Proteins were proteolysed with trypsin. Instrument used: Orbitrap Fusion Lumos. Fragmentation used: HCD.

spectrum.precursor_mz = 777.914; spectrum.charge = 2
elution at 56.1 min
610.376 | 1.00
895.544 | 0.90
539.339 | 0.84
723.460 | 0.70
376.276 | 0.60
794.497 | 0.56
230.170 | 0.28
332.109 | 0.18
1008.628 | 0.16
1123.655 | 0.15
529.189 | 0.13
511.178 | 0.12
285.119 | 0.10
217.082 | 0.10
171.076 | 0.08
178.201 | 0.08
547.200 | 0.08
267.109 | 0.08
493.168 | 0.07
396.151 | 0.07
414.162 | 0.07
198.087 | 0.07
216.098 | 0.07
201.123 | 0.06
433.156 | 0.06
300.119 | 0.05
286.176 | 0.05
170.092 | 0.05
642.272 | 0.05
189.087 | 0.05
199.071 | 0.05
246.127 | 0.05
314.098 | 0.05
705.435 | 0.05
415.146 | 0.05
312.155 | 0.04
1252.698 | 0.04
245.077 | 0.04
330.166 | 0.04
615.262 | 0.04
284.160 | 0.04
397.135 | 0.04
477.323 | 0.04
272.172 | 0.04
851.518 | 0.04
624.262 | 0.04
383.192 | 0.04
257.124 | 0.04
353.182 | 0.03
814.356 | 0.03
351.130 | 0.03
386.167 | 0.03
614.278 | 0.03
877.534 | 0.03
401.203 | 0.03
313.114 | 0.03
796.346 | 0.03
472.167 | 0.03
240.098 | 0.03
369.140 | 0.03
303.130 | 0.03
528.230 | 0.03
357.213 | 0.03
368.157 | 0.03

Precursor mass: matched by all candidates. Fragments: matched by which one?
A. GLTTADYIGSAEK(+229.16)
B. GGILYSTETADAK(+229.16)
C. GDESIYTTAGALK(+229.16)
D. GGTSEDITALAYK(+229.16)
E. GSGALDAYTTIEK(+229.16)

D, peptide GGTSEDITALAYK(+229.16). How many b and y ions match? 1 for A, 1 for B, 1 for C, 12 for D and 1 for E.

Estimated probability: 0.99
Fragment matches:
171.08 int. TS-H2O
189.09 int. TS
198.09 b3-H2O
199.07 int. SE-H2O
216.10 b3
217.08 int. SE
230.17 whole tag
245.08 int. ED
285.12 b4-H2O
286.18 int. ITA
303.13 b4
312.16 int. DIT-H2O
314.10 int. SED-H2O
330.17 int. DIT
332.11 int. SED
357.21 int. TALA
376.28 y1
401.20 int. DITA
414.16 b5-H2O
433.16 int. TSED
529.19 b6-H2O
539.34 y2
547.20 b6
610.38 y3
642.27 b7-H2O
723.46 y4
794.50 y5
814.36 b9-H2O
877.53 y6-H2O
895.54 y6
1008.63 y7
1123.66 y8
1252.70 y9